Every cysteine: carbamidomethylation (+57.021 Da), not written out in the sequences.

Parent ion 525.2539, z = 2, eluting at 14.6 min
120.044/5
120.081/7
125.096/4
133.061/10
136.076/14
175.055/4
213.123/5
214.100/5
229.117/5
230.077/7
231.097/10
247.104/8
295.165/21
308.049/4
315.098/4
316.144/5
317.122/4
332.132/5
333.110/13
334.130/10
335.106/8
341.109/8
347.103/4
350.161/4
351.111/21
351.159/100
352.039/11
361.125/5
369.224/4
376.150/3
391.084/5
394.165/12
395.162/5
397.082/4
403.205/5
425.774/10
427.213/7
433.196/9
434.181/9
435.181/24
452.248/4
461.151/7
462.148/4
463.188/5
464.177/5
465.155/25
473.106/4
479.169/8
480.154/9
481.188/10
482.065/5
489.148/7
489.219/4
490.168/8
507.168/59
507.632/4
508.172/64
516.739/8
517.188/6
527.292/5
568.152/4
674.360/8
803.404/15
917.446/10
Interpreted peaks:
803.404	b(7)
133.061	y(1)
917.446	b(8)
674.360	b(6)
516.739	precursor-NH3++
247.104	y(2)
230.077	y(2)-NH3
120.081	imm F
527.292	b(5)
213.123	b(2)
369.224	b(3)
376.150	y(3)
Rank 1: (ac)-AVRASFENN (strong)
Modified residues: acetylation on the N-terminus
Monoisotopic mass: 1048.4938 Da
Precursor error: -0.5 ppm
Matched intensity: 13%
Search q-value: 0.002
From protein: Eukaryotic translation initiation factor 6 (EIF6, P56537)
Taxon: Homo sapiens
Precursor neutral mass: 1048.493 Da
Order taken from the database: A1-V2, A4-S5

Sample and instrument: The material is from Homo sapiens. Conditions of this sample: strain: A375; material: melanoma cells; genotype: wild type; extract: MHC class I immunopeptides (mild acid elution); method: Orbitrap Astral, data dependent acquisition. Take into account that no protease digestion was applied to these peptides. How were the ions fragmented? By HCD.